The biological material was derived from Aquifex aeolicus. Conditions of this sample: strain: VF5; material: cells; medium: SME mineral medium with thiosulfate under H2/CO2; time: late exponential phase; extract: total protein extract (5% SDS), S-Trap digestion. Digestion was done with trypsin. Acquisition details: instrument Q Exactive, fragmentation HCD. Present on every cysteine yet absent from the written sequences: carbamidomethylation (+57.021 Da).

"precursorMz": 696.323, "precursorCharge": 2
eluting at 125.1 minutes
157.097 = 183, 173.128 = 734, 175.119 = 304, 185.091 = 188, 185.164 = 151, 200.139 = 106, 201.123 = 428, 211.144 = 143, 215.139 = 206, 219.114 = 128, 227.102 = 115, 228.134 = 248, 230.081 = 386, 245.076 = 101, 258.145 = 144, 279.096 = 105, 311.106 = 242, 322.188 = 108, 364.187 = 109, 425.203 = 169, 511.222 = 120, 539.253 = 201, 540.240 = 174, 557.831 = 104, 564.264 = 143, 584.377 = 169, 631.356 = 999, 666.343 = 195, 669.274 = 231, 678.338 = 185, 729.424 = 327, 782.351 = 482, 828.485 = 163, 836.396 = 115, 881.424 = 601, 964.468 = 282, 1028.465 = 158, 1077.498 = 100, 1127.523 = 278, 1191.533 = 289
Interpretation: SIYM(ox)VLEDYDK
ID confidence: 0.99
Chemical formula: C62H94N12O22S
Intensity explained: 40%
Backbone bonds with an ion: 6 of 10
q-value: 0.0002
Source protein: Lipopolysaccharide assembly protein A domain-containing protein (aq_1558, O67508)
Taxon: Aquifex aeolicus
Precursor neutral mass: 1390.631 Da
Order not fixed by the main ion series: S1-I2, E7-D8, Y9-K11
Peak annotations: [(425.20, "y3"), (669.27, "y5"), (782.35, "y6"), (881.42, "y7"), (1028.47, "y8"), (1191.53, "y9"), (201.12, "b2"), (364.19, "b3"), (511.22, "b4"), (964.47, "y8-CH4SO"), (1127.52, "y9-CH4SO"), (173.13, "a2")]